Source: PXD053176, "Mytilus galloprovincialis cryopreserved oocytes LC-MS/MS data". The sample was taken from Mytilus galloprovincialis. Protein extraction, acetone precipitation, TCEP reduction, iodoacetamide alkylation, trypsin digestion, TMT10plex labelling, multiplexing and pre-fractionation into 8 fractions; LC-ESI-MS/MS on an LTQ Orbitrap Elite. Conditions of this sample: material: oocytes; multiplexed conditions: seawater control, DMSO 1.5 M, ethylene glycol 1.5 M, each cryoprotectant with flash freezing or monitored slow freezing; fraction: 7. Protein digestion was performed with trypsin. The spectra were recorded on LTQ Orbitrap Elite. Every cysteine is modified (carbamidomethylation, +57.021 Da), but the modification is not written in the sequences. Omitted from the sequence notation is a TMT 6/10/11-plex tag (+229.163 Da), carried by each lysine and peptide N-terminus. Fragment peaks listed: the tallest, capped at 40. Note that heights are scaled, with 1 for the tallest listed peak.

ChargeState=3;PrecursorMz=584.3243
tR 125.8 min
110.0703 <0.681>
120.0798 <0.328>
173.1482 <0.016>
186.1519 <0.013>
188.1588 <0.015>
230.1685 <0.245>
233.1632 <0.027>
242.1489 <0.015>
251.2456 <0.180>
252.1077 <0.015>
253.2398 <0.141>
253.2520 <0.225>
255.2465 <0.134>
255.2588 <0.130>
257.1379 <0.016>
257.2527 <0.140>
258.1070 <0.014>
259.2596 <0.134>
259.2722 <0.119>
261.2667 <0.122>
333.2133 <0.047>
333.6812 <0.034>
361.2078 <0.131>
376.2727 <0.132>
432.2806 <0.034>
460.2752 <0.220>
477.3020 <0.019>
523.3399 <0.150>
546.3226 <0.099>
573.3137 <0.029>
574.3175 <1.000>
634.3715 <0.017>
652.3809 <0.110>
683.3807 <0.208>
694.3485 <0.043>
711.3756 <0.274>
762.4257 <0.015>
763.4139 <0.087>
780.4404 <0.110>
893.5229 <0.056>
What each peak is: 110.0703 (imm(H)) | 120.0798 (imm(F)) | 230.1685 (cleaved tag) | 242.1489 (int IQ) | 252.1077 (int NH) | 258.1070 (int QE) | 333.2133 (a1) | 361.2078 (b1) | 376.2727 (y1) | 432.2806 (a2) | 460.2752 (b2) | 523.3399 (y2) | 546.3226 (a3) | 574.3175 (b3) | 634.3715 (y3-H2O) | 652.3809 (y3) | 683.3807 (a4) | 694.3485 (b4-NH3) | 711.3756 (b4) | 762.4257 (y4-H2O) | 763.4139 (y4-NH3) | 780.4404 (y4) | 893.5229 (y5)
Putative peptide: MVNHFIQEFK - 0.99
Intensity explained: 73% | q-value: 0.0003 | Measured neutral mass: 1749.951 Da | Stretches of unproven order: none